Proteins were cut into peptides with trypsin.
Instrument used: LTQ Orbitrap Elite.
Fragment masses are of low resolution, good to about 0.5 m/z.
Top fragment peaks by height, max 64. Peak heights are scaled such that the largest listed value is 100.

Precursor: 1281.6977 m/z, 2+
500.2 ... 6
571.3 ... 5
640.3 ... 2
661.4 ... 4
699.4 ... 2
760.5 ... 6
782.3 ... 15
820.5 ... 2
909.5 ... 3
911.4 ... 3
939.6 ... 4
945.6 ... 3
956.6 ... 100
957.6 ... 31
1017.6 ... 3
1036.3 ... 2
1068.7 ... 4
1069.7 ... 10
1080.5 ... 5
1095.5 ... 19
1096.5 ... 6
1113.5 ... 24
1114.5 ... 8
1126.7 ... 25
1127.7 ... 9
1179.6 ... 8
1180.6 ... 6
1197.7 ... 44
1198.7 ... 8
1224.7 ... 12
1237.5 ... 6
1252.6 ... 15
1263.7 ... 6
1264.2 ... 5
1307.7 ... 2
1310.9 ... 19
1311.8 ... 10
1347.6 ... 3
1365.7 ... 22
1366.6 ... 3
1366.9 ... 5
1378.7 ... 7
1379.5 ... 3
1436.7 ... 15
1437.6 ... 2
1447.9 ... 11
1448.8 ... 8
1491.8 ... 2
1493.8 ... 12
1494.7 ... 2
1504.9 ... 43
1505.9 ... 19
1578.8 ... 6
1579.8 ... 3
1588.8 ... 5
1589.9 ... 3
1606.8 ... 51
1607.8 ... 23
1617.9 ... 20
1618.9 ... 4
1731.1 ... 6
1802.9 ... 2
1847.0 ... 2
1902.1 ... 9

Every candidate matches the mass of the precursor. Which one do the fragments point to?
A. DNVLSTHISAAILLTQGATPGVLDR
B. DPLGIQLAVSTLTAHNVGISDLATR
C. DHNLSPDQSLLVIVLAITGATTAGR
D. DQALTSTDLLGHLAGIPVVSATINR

Pick D, DQALTSTDLLGHLAGIPVVSATINR.

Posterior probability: 99%
Fragment annotation: y(9) (956.6), b(16) (1606.8), y(12) (1197.7), y(15) (1504.9), y(9) 13C (957.6), y(11) (1126.7), b(16) 13C (1607.8), b(13) (1365.7), y(16) (1617.9), y(15) 13C (1505.9), y(13) (1310.9), b(12) (1252.6), b(14) (1436.7), b(15) (1493.8), y(14) (1447.9), y(13) 13C (1311.8), y(10) (1069.7), y(11) 13C (1127.7), b(19) (1902.1), y(14) 13C (1448.8), y(12) 13C (1198.7), y(17) (1731.1), y(7) (760.5), a(16) (1578.8), b(16)-H2O (1588.8), y(9)-NH3 (939.6), y(6) (661.4), y(16) 13C (1618.9), b(13) 13C (1366.6), y(20)++ (1017.6), b(9) (945.6), b(13)-H2O (1347.6), b(14) 13C (1437.6), b(18) (1802.9), b(15) 13C (1494.7), b(7)-H2O (699.4)